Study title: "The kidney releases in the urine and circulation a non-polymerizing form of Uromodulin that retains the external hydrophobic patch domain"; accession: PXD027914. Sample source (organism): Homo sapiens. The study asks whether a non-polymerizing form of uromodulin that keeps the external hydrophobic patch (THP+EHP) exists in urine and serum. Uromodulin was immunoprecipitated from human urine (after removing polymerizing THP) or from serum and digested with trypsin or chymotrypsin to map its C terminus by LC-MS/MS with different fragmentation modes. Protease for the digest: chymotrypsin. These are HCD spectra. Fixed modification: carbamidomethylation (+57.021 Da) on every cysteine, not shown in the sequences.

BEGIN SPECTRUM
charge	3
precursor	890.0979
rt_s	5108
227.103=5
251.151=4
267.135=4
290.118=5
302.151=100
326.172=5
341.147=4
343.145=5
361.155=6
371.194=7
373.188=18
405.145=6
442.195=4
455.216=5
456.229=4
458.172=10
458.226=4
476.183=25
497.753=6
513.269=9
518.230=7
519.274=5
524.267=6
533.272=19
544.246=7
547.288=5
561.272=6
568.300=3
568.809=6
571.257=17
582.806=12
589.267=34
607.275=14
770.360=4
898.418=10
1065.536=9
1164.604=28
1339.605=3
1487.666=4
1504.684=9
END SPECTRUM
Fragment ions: b2+ (251.151) | y2+ (267.135) | internal VPE (326.172) | internal DQP (341.147) | internal PENT (442.195) | internal PEVE (455.216) | b10++ (497.753) | b11-H2O++ (524.267) | b11++ (533.272) | internal PEVEL (568.300) | b12++ (582.806) | y5-H2O+ (589.267) | y5+ (607.275) | b11+ (1065.536) | b12+ (1164.604) | y13-NH3+ (1487.666) | y13+ (1504.684)
Putative peptide: HIGEKGTEAAAVPEVELSDQPENTF 90%
Modified residues: none
Formula: C115H178N30O43
Error: +2.0 ppm
Bonds covered: 6 of 24
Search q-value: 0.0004
Source protein: Thyroxine-binding globulin (SERPINA7, P05543)
Protein positions: 356-380
Neutral mass: 2667.272 Da
Order not shown by the fragments: H1-I2, G3-A10, P13-Q20, P21-N23, T24-F25